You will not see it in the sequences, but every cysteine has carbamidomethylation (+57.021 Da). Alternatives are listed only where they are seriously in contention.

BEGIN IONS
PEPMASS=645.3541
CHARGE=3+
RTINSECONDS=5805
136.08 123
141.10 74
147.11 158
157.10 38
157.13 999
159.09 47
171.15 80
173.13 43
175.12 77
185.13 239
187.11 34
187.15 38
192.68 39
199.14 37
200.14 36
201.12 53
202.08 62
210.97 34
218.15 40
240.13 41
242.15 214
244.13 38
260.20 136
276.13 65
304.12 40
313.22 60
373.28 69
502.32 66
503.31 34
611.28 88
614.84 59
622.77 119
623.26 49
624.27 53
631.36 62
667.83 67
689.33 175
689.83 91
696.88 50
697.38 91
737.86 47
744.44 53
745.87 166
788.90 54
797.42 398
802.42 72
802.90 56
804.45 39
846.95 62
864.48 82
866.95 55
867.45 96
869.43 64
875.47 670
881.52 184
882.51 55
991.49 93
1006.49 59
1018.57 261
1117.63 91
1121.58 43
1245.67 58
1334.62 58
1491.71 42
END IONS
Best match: AIGVSNFQVHHLEELLK
Conf.: 99%
Modifications: none | Mass error: -0.9 ppm | Matched intensity: 64% | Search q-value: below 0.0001 | Source protein: Glyoxal/methylglyoxal reductase (BATR1942_14645, A0ABM5M157) | Protein positions: 137-153
Peak labels: 147.11: y1; 260.20: y2; 373.28: y3; 187.15: y3++; 502.32: y4; 631.36: y5; 744.44: y6; 881.52: y7; 1018.57: y8; 1117.63: y9; 696.88: y11++; 797.42: y13++; 846.95: y14++; 875.47: y15++; 185.13: b2; 242.15: b3; 864.48: y7-NH3; 614.84: y10-NH3++; 788.90: y13-NH3++; 866.95: y15-NH3++; 157.13: a2; 157.10: internal GV; 187.11: internal VS; 202.08: internal SN; 244.13: internal GVS; 276.13: internal FQ; 867.45: y15-NH3++ M+1

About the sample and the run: Species sampled: Bacillus atrophaeus ATCC 9372. Recorded for this sample: strain: ATCC 9372; material: spores; extract: SDS-PAGE single band, trypsin digest. Digestion was done with trypsin. Instrument used: Q Exactive HF.